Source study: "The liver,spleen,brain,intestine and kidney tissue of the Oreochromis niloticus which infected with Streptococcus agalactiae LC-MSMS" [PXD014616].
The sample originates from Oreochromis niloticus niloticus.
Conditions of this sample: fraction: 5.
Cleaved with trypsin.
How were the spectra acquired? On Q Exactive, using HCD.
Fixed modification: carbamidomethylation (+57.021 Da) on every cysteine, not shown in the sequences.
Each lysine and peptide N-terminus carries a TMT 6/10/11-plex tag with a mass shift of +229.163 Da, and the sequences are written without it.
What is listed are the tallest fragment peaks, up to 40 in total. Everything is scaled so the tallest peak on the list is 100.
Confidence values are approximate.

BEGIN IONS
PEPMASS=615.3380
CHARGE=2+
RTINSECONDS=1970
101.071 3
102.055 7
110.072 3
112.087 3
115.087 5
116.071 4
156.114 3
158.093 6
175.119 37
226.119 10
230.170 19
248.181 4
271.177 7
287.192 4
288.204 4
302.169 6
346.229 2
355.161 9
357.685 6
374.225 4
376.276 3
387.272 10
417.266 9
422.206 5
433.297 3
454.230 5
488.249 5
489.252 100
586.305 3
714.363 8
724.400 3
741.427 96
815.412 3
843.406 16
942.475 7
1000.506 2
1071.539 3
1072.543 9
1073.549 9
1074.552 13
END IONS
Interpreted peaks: y(1)+ at 175.119, y(2)+ at 288.204, y(3)+ at 387.272, y(6)+ at 741.427, b(1)+ at 287.192, b(2)+ at 374.225, b(3)+ at 489.252, b(4)+ at 586.305, b(5)+ at 714.363, b(6)+ at 843.406, b(7)+ at 942.475, y(1)-NH3+ at 158.093, y(2)-NH3+ at 271.177, y(6)-NH3+ at 724.400, a(2)+ at 346.229, a(6)+ at 815.412, int PQ at 226.119, int PQE at 355.161, int PQEV at 454.230, immonium Q at 101.071, immonium E at 102.055, immonium R-NH3 at 112.087, whole tag at 230.170
Best match: GSDPQEVLR, 99%
Calculated mass: 1228.6615 Da
Error: -0.0 ppm
Intensity explained: 80%
Cleavages seen: 8 of 8
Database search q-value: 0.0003
Protein's organism: Oreochromis niloticus